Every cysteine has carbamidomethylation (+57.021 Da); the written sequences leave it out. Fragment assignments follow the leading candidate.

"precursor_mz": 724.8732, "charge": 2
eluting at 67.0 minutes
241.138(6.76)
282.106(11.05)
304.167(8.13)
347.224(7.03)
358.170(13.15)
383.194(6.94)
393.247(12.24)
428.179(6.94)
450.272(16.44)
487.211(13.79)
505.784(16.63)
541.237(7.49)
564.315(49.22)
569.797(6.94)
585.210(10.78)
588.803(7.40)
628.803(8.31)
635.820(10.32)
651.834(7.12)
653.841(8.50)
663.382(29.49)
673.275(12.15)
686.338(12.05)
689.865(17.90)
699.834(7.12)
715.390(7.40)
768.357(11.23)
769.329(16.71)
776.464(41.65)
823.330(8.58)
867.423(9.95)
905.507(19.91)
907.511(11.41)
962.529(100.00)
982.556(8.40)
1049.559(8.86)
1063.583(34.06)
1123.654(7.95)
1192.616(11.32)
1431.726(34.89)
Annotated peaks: y3 (393.247), y4 (450.272), y5 (564.315), y6 (663.382), y7 (776.464), y8 (905.507), y9 (962.529), y10 (1063.583), y11 (1192.616), y12^2 (653.841), b5 (487.211), b7 (673.275), b8-H2O (768.357), b8-NH3 (769.329), b9-H2O (867.423), int(GFV) (304.167)
Hits:
* AANETGEIVNGFVK (0.99)
PTMs: none | Molecular formula: C63H101N17O22 | Monoisotopic mass: 1447.7307 Da | Cleavages seen: 10 of 13 | Order not shown by the fragments: F12-K14

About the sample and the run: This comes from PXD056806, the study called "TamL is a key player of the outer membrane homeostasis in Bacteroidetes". Biological source: Flavobacterium johnsoniae. Sample details: medium: CYE medium. The proteins had been digested by trypsin. Tandem mass spectra were obtained on timsTOF Pro.